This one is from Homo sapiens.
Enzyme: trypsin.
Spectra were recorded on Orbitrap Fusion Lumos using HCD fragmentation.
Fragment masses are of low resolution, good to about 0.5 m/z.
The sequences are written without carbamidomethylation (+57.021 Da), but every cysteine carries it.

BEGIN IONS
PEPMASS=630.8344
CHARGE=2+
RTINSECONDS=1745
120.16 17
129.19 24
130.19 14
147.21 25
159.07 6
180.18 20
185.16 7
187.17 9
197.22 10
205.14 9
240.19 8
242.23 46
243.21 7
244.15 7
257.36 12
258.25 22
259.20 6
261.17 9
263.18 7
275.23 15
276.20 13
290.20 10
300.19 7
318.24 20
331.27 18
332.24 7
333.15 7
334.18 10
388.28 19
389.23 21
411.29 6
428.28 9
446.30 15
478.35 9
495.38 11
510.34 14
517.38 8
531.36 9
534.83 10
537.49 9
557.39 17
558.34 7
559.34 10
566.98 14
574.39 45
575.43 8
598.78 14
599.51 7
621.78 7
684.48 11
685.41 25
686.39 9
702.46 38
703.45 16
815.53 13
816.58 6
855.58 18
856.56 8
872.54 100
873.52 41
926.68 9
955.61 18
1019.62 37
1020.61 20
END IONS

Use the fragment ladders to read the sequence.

The precursor at m/z 630.8344, charge 2+, has a neutral mass of 1259.654 Da.

We read the y series from the C-terminus, starting from water plus a proton (19.018):
y1 147.21: +128.19 = K/Q
y2 275.23: +128.02 = K/Q
y3 388.28: +113.05 = L/I
y4 517.38: +129.10 = E
y5 574.39: +57.01 = G
y6 702.46: +128.07 = K/Q
y7 815.53: +113.07 = L/I
y8 872.54: +57.01 = G
y9 1019.62: +147.08 = a mass that would fit F, or M(+15.99)
Mass difference, last y ion to MH+: 241.04 = a gap consistent with K/Q + L/I

b-ion series, N-terminus onward, starting at 1.007 (a proton):
b ion 242.23: +241.22 = a gap consistent with K/Q + L/I
b ion 389.23: +147.00 = a mass that would fit F, or M(+15.99)
b ion 446.30: +57.07 = G
b ion 559.34: +113.04 = L/I

The steps fix <gap 241.22><gap 147.00>GL(K/Q)GEL(K/Q)(K/Q), where a mass stands for residues that they leave open. Mass does not tell L from I, so L stands for either.

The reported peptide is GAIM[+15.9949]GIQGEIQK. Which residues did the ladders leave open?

The gap of 241.22 is GAI, calculated 241.143.
The gap of 147.00 is M[+15.9949], calculated 147.035.
Its calculated mass is 1259.654 Da, and the precursor gives 1259.654.

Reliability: 0.99
Fragment annotation:
mz,ion
147.21,y1 +K
275.23,y2 +Q
388.28,y3 +I
517.38,y4 +E
574.39,y5 +G
702.46,y6 +Q
815.53,y7 +I
872.54,y8 +G
1019.62,y9 +M[+15.9949]
510.34,y9²⁺
566.98,y10²⁺ +I
242.23,b3 +GAI
389.23,b4 +M[+15.9949]
446.30,b5 +G
559.34,b6 +I
258.25,y2-NH3
557.39,y5-NH3
684.48,y6-H2O
685.41,y6-NH3
428.28,b5-H2O
531.36,a6
129.19,b2 or y1-H2O
855.58,y8-NH3 or b9-H2O
621.78,precursor-H2O²⁺
558.34,y5-NH3 iso1
575.43,y5 iso1
686.39,y6-NH3 iso1
703.45,y6 iso1
816.58,y7 iso1
1020.61,y9 iso1